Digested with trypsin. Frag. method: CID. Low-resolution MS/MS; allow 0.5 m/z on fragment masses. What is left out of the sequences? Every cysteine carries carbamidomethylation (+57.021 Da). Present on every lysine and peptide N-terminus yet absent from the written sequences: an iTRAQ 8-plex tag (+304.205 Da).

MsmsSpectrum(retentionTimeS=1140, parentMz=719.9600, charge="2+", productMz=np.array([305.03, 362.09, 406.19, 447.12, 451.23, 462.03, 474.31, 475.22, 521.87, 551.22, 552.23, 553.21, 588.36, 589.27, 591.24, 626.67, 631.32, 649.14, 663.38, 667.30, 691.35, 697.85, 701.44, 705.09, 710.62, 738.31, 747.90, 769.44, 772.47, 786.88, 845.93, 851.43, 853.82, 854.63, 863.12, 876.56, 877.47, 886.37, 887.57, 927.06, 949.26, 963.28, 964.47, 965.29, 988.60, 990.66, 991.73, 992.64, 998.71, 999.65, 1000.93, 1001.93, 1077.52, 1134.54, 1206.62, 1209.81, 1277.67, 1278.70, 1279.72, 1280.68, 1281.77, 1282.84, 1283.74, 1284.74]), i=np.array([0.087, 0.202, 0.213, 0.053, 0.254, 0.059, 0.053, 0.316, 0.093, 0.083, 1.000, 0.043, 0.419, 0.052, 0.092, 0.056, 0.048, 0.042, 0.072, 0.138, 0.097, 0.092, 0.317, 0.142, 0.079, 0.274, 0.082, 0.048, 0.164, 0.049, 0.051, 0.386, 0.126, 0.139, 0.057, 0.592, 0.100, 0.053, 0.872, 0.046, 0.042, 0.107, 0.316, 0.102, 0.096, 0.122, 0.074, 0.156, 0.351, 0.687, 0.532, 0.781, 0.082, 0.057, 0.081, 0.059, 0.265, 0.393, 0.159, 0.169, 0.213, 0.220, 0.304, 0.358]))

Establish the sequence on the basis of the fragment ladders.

The precursor has m/z 719.9600 and charge 2+, which gives a neutral mass of 1437.905 Da.

Reading from the C-terminal end, the y series starts at water plus a proton (19.018):
y1 451.23: +432.21 = K(+304.21)
y2 552.23: +101.00 = T
y3 667.30: +115.07 = D
y4 738.31: +71.01 = A
y5 851.43: +113.12 = L/I
y6 964.47: +113.04 = L/I
y7 1077.52: +113.05 = L/I
From the last y ion to the whole peptide (MH+): 361.39 = G with the terminal +304.21

The b series goes from the N-terminus, and its starting value is a proton (1.007):
b1 362.09: +361.08 = G with the terminal +304.21
b2 475.22: +113.13 = L/I
b3 588.36: +113.14 = L/I
b4 701.44: +113.08 = L/I
b5 772.47: +71.03 = A
b6 887.57: +115.10 = D
b7 988.60: +101.03 = T
What remains between the final b ion and the whole peptide (MH+, less water)? 432.30 = K(+304.21)

GIIIADTK, calculated mass 1437.902 Da, is the peptide that was matched. The steps do not tell L from I, so the letters chosen there are not shown by the ladders.

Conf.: very high
Fragment assignments: 362.09 b1, 447.12 a2, 451.23 y1, 475.22 b2, 552.23 y2, 553.21 y2 M+1, 588.36 b3, 589.27 b3 M+1, 667.30 y3, 701.44 b4, 738.31 y4, 772.47 b5, 851.43 y5, 887.57 b6, 964.47 y6, 965.29 y6 M+1, 988.60 b7, 1077.52 y7